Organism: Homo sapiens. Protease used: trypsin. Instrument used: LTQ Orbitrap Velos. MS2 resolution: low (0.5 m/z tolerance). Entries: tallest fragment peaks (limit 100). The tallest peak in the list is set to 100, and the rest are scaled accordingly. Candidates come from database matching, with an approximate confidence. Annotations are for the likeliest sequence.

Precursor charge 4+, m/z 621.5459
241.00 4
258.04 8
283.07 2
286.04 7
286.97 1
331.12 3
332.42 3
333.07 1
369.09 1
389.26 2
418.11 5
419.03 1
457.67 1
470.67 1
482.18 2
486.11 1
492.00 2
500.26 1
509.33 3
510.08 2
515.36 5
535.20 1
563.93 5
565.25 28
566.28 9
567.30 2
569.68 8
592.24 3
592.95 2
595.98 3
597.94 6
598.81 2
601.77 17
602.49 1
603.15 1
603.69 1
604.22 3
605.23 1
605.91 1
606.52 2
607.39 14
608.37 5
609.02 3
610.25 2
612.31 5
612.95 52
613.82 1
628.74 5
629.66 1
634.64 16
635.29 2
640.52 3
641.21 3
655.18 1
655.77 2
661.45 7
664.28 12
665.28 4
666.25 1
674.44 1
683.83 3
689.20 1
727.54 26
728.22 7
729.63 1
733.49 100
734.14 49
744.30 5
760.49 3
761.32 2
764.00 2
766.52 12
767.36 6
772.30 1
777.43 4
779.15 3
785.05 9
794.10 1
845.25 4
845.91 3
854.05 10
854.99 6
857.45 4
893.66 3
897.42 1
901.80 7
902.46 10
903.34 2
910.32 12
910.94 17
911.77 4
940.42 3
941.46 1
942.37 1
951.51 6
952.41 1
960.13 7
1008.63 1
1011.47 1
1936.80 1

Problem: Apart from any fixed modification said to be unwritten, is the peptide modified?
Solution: Negative.

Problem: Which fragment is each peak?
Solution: 331.12 y3+ +PSK | 418.11 y4+ +S | 565.25 y5+ +F | 664.28 y6+ +V | 777.43 y7+ +L | 940.42 y8+ +Y | 661.45 y17+++ | 733.49 y19+++ +SE | 766.52 y20+++ +V | 286.04 b2+ +WV | 854.05 b14++ | 910.32 b15++ +L | 607.39 b15+++ | 960.13 b16++ +V | 785.05 y14-H2O++ | 258.04 a2+ | 727.54 y19-H2O+++ or b12-H2O++ | 419.03 y4+ isotope | 566.28 y5+ isotope | 665.28 y6+ isotope | 941.46 y8+ isotope

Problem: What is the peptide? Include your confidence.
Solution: WVSEEHEEAHHTAYLVFSPSK
Match confidence: 0.99

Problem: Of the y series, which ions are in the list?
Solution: y3, y4, y5, y6, y7, y8, y17, y19 and y20.

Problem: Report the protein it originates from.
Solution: Alpha-2-macroglobulin (A2M, P01023), residues 436 to 456.

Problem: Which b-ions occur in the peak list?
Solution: b2, b14, b15 and b16.

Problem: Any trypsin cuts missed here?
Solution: There are none.